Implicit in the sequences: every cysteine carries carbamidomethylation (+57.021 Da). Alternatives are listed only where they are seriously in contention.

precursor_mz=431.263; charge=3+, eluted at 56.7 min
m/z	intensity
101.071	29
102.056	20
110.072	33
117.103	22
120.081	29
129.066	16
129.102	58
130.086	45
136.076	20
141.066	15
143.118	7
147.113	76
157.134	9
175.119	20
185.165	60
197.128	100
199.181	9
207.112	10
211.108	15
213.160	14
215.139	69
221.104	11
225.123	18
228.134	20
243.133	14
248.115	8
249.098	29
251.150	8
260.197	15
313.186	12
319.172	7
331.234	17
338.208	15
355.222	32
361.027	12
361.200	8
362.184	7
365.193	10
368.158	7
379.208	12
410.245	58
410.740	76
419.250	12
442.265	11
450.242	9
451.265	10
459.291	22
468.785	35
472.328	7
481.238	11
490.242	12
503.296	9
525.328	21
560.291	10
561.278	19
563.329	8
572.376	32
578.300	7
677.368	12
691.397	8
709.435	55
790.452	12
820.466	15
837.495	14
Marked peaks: 147.113 = y1 +K | 260.197 = y2 +L | 331.234 = y3 +A | 459.291 = y4 +Q | 572.376 = y5 +L | 709.435 = y6 +H | 355.222 = y6²⁺ | 837.495 = y7 +Q | 419.250 = y7²⁺ | 468.785 = y8²⁺ +V | 525.328 = y9²⁺ +L | 243.133 = b2 +EL | 129.102 = y1-H2O | 130.086 = y1-NH3 | 442.265 = y4-NH3 | 820.466 = y7-NH3 | 410.740 = y7-NH3²⁺ | 225.123 = b2-H2O | 338.208 = b3-H2O | 102.056 = a1 | 215.139 = a2 | 185.165 = int(LV-CO) | 213.160 = int(LV) | 228.134 = int(VQ) | 251.150 = int(HL) | 313.186 = int(LQA) | 365.193 = int(VQH) | 379.208 = int(QHL) | 101.071 = Q immonium | 110.072 = H immonium
Best candidate: ELLVQHLQALK 0.99
Modifications: none; Molecular formula: C59H102N16O16; Calculated mass: 1290.7660 Da; Source protein: Uridine kinase (udk, Q1D4T9); Position in protein: 67-77

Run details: The sample material stems from Myxococcus xanthus DK 1622. Recorded for this sample: strain: DK1622 derivative. Cleaved with trypsin. Run on Q Exactive.